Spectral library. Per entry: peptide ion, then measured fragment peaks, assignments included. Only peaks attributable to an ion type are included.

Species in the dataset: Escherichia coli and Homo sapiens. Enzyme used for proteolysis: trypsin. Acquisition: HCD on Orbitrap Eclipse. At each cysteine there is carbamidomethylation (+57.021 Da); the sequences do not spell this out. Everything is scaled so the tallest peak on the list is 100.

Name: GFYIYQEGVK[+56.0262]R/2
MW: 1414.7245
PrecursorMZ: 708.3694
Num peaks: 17
120.081 18 imm(F)
136.076 97 imm(Y)
175.119 26 y1
177.102 15 a2
205.097 14 b2
249.160 19 int YI-CO
277.155 7 int YI
359.240 14 y2
368.161 52 b3
481.245 6 b4
515.331 31 y4
644.374 27 y5
755.406 7 y6-NH3
772.431 38 y6
935.495 100 y7
1048.578 31 y8
1211.640 7 y9
Conf.: 90%